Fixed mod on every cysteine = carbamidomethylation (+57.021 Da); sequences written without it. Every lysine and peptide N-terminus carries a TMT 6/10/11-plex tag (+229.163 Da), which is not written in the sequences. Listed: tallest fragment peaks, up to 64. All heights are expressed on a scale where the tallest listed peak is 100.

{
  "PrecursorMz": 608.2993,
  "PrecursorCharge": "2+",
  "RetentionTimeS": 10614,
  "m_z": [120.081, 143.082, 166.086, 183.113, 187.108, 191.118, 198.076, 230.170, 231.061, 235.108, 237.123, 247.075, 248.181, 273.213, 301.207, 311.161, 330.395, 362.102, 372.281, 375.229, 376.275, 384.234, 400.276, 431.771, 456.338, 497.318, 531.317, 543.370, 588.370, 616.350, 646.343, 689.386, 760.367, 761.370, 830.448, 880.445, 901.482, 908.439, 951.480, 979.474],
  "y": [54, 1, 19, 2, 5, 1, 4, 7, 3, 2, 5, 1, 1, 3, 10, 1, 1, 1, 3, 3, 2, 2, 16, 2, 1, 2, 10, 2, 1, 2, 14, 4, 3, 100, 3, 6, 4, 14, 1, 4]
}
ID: AVMDDFAAF 99%
Molecular formula: C53[13C]4H83N10[15N]O16S; Theoretical neutral mass: 1214.5845 Da; Error: -0.3 ppm; Cleavages seen: 8 of 8; Protein match: Albumin (ALB, P02768); Protein positions: 570-578; Organism: Homo sapiens; Precursor neutral mass: 1214.584 Da
Explained peaks:
imm. F	120.081
int. AA	143.082
y1	166.086
intact tag	230.170
int. DD	231.061
y2	237.123
int. MD	247.075
a1	273.213
b1	301.207
int. MDD	362.102
a2	372.281
b2	400.276
b3	531.317
b4	646.343
b5	761.370
a6	880.445
b6	908.439
a7	951.480
b7	979.474

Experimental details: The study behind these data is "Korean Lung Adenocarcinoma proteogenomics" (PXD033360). The sample is from Homo sapiens. Experimental condition: material: lung tissue; clinical group: never-smoker lung adenocarcinoma without EGFR or ALK alteration; extract: tryptic peptides, high-pH reversed-phase fraction, global proteome; fraction: 8. Digested with trypsin. Acquired on Q Exactive with HCD.